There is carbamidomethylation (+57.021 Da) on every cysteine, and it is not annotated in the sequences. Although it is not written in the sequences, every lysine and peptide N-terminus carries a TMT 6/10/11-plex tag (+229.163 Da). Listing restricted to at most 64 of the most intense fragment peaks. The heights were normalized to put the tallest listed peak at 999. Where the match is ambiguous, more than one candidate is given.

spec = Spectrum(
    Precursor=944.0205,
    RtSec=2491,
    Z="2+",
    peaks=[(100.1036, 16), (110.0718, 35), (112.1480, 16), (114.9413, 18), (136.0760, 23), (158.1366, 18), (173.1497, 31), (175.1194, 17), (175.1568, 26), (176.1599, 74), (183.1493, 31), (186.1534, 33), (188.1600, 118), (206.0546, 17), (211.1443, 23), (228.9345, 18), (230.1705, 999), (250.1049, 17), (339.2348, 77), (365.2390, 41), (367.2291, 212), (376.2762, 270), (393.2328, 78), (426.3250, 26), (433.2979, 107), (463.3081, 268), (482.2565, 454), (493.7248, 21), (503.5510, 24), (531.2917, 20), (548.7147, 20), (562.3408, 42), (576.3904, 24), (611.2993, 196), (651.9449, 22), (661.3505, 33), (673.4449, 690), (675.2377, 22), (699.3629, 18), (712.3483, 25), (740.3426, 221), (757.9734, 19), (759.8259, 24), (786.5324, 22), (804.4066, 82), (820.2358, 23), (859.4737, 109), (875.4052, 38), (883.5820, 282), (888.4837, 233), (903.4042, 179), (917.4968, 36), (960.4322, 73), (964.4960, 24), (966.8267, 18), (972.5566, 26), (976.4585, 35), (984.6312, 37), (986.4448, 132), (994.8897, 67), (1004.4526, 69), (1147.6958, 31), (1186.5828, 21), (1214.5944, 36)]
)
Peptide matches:
- HDEEYTPLPLSK - 99%
Mods: only the fixed ones | Calculated mass: 1886.0191 Da | Error: +3.9 ppm | Explained intensity: 73% | Protein: Phospholipase A and acyltransferase 3 (Plaat3, Q8R3U1) | Taxon: Mus musculus | Neutral mass: 1886.026 Da | Order taken from the database: none
What each peak is:
376.2762  y1
463.3081  y2
576.3904  y3
673.4449  y4
786.5324  y5
883.5820  y6
984.6312  y7
1147.6958  y8
367.2291  b1
482.2565  b2
611.2993  b3
740.3426  b4
903.4042  b5
1004.4526  b6
1214.5944  b8
986.4448  b6-H2O
493.7248  b6-H2O^2
339.2348  a1
712.3483  a4
875.4052  a5
976.4585  a6
183.1493  internal PL-CO
211.1443  internal PL
110.0718  imm. H
136.0760  imm. Y
230.1705  whole tag

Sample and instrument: Organism of origin: Mus musculus. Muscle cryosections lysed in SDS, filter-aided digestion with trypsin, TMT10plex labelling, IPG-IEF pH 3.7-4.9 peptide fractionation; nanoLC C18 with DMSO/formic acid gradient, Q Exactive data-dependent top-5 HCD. The sample: strain: C57BL/6 background; material: tibialis anterior muscle; health: mixed: healthy and Duchenne muscular dystrophy models; time: 16 weeks of age; multiplexed genotypes: wild type, mdx, mdx52 (3 mice each); fraction: IEF fraction 57. Digestion was done with trypsin. The peptide ions were fragmented by HCD; the mass spectrometer was Q Exactive.